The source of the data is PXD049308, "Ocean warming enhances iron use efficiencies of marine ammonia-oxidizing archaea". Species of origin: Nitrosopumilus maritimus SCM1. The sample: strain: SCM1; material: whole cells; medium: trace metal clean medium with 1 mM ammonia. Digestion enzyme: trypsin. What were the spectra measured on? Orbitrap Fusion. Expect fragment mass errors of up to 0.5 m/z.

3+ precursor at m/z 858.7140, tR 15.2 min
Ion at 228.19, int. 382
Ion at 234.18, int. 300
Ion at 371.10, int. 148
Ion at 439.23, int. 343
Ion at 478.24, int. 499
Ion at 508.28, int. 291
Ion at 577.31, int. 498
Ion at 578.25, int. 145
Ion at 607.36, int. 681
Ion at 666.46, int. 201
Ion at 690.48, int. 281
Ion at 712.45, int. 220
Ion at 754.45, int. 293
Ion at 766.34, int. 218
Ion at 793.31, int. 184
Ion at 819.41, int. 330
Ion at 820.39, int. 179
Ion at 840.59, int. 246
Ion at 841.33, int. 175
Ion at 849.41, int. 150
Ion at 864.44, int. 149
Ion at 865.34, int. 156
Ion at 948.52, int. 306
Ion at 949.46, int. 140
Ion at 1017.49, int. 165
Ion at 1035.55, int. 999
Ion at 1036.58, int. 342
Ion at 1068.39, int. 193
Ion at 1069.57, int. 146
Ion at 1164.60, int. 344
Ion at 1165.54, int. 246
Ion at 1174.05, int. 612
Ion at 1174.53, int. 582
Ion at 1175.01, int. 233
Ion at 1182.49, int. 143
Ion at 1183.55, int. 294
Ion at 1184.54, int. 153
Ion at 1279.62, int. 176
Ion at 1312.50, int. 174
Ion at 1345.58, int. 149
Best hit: VKPPEDPDDTSNDESEEIVDESK
Assignment confidence: near certain
Chemical formula: C105H164N26O49
Bond coverage: 11 of 22
Protein: Sodium/hydrogen exchanger (Nmar_0021, A9A512)
Measured neutral mass: 2573.120 Da
Ions assigned:
* 1035.55 = y9
* 1174.05 = y21++
* 478.24 = y4
* 577.31 = y5
* 228.19 = b2
* 1164.60 = y10
* 1036.58 = y9 M+1
* 819.41 = y7
* 948.52 = y8
* 234.18 = y2
* 690.48 = y6
* 1165.54 = y10 M+1
* 666.46 = b6
* 820.39 = y7 M+1
* 1279.62 = y11
* 1017.49 = y9-H2O
* 578.25 = y5 M+1
* 949.46 = y8 M+1